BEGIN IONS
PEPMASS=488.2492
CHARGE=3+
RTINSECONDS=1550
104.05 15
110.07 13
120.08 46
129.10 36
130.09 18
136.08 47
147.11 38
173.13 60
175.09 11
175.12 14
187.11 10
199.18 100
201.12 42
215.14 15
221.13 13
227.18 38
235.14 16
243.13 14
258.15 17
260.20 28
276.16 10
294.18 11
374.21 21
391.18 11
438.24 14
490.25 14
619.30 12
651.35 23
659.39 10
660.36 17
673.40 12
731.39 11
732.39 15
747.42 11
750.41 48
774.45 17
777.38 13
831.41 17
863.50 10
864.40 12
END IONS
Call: LLNANHDEVYFK [probable, 90%]
Monoisotopic mass: 1461.7252 Da
Error: +0.4 ppm
Matched intensity: 39%
Bond coverage: 3 of 11
Source protein: Probable acyl-activating enzyme 18, peroxisomal (AAE18, Q84P17)
Protein positions: 567-578
Species: Arabidopsis thaliana
Observed mass: 1461.726 Da
What each peak is:
ion	m/z
y1 +K	147.11
y2 +F	294.18
b2 +LL	227.18
y1-18	129.10
y1-17	130.09
a2	199.18
Imm-H	110.07
Imm-F	120.08
Imm-Y	136.08

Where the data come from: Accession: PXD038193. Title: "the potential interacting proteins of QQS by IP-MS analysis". The biological source of the sample is Arabidopsis thaliana. Experimental condition: material: anthers; time: flower stage 12-15; genotype: QQS overexpression (35S:QQS-Flag); extract: anti-FLAG immunoprecipitation. Enzyme used for proteolysis: trypsin. Instrument used: LTQ. Fragmentation used: HCD.